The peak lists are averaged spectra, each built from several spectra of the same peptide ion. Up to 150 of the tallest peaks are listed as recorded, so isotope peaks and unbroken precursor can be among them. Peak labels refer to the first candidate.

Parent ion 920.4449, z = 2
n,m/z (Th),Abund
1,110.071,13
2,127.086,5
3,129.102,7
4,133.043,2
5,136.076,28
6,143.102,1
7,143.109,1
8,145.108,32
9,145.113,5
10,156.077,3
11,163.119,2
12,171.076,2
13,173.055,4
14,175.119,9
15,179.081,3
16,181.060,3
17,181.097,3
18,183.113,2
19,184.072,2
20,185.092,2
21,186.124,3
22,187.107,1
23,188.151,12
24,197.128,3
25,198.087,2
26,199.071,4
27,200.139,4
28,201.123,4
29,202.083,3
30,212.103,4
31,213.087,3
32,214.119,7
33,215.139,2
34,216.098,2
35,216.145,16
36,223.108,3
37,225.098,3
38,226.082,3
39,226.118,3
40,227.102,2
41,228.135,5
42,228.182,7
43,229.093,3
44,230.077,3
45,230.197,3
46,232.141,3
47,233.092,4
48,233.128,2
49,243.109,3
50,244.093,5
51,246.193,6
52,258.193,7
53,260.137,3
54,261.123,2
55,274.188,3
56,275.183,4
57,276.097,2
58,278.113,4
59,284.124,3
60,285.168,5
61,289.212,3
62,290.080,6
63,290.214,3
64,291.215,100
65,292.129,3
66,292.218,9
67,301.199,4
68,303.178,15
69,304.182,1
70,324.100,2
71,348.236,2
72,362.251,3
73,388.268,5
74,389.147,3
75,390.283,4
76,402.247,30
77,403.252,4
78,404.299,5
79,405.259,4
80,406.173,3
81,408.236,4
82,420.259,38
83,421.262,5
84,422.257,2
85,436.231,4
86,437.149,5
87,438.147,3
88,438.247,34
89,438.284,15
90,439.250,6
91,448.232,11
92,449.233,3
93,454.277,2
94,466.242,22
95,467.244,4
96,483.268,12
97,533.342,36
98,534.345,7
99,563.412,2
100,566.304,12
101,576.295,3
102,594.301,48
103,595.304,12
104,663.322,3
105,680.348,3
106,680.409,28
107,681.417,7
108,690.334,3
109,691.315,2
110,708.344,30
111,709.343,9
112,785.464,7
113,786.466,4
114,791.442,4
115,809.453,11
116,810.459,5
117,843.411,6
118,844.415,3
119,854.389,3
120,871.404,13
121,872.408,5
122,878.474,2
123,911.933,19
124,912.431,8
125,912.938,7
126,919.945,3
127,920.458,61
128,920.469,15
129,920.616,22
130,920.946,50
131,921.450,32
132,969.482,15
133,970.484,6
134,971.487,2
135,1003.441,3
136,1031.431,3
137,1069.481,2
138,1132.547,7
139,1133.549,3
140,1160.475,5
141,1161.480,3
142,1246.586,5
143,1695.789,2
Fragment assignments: 291.215 is y1 +K(itraq4) | 420.259 is y2 +E | 533.342 is y3 +L | 680.409 is y4 +F | 809.453 is y5 +E | 969.482 is y6 +C(cam) | 1132.547 is y7 +Y | 1246.586 is y8 +N | 216.145 is b1 +(itraq4)-A | 303.178 is b2 +S | 466.242 is b3 +Y | 594.301 is b4 +Q | 708.344 is b5 +N | 871.404 is b6 +Y | 1031.431 is b7 +C(cam) | 1160.475 is b8 +E | 274.188 is y1-NH3 | 402.247 is y2-H2O | 791.442 is y5-H2O | 285.168 is b2-H2O | 448.232 is b3-H2O | 576.295 is b4-H2O | 690.334 is b5-H2O | 691.315 is b5-NH3 | 188.151 is a1 | 275.183 is a2 | 438.247 is a3 | 566.304 is a4 | 680.348 is a5 | 843.411 is a6 | 1003.441 is a7 | 911.933 is prec-NH3^2 | 243.109 is int QN | 278.113 is int NY | 290.080 is int C(cam)E | 292.129 is int YQ | 324.100 is int YC(cam) | 406.173 is int YQN | 437.149 is int C(cam)EF | 438.147 is int NYC(cam) | 133.043 is imm C(cam) | 136.076 is imm Y | 145.108 is tag ion | 292.218 is y1 isotope | 304.182 is b2 isotope | 403.252 is y2-H2O isotope | 421.262 is y2 isotope | 439.250 is a3 isotope | 449.233 is b3-H2O isotope | 467.244 is b3 isotope | 534.345 is y3 isotope | 595.304 is b4 isotope | 681.417 is y4 isotope | 709.343 is b5 isotope | 810.459 is y5 isotope | 844.415 is a6 isotope | 872.408 is b6 isotope | 912.431 is prec-NH3^2 isotope | 912.938 is prec-NH3^2 2nd isotope | 970.484 is y6 isotope | 971.487 is y6 2nd isotope | 1133.549 is y7 isotope | 1161.480 is b8 isotope
Match: (itraq4)-ASYQNYC(cam)EFLEK(itraq4)
Est. probability: 0.99
Chemical formula: C77[13C]6H122N18[15N]2O25S | Calculated mass: 1838.8753 Da | Matched intensity: 61% | Residues the ladder does not order: none

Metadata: Species sampled: Plasmodium falciparum. Fragmentation = HCD.